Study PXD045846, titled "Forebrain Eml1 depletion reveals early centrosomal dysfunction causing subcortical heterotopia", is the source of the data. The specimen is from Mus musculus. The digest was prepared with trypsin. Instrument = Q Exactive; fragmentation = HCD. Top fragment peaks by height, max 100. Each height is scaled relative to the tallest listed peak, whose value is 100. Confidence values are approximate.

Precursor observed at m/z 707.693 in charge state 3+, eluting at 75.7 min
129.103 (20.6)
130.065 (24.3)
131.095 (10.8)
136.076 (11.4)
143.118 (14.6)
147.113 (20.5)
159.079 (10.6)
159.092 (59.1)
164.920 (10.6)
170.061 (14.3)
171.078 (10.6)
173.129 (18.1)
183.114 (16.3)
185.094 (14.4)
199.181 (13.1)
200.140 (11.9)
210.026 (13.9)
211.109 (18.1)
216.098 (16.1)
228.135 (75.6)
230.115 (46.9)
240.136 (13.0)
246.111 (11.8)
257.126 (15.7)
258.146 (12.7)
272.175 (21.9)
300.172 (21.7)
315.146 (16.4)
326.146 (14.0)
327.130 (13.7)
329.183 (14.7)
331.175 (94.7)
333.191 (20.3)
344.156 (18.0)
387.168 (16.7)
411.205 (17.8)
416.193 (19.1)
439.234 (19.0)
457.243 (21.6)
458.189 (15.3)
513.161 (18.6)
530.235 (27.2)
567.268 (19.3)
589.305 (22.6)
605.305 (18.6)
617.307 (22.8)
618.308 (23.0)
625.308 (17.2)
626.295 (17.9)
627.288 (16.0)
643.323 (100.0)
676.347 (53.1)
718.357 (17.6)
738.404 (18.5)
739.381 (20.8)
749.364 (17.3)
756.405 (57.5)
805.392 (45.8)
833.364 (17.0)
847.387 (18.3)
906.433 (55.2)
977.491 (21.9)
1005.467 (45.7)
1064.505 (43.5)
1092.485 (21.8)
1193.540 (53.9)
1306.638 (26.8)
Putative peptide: INTQWLLTSGTTEANAWKS
Match probability: 0.99
Also possible: none found
Modified residues: none; Calculated monoisotopic mass: 2120.0538 Da; Matched intensity: 55%; Bond coverage: 10 of 18; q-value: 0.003; Source protein: Streptavidin (P22629); Position in protein: 128-146; Protein's organism: Streptomyces avidinii; Neutral mass: 2120.057 Da; Cleavage: one end was not made by the enzyme
Fragment assignments:
| m/z | ion |
|---|---|
| 605.305 | y5 |
| 676.347 | y6 |
| 805.392 | y7 |
| 906.433 | y8 |
| 1064.505 | y10 |
| 228.135 | b2 |
| 329.183 | b3 |
| 457.243 | b4 |
| 643.323 | b5 |
| 756.405 | b6 |
| 567.268 | y11-H2O++ |
| 211.109 | b2-NH3 |
| 439.234 | b4-H2O |
| 625.308 | b5-H2O |
| 626.295 | b5-NH3 |
| 738.404 | b6-H2O |
| 739.381 | b6-NH3 |
| 200.140 | a2 |
| 159.079 | int(GT) |
| 216.098 | int(NT) |
| 230.115 | int(TQ) |
| 246.111 | int(TSG) |
| 257.126 | int(ANA) |
| 272.175 | int(WL-CO) |
| 300.172 | int(WL) |
| 315.146 | int(QW) |
| 326.146 | int(NTQ-H2O) |
| 344.156 | int(NTQ) |
| 416.193 | int(TQW) |
| 530.235 | int(NTQW) |
| 159.092 | Imm-W |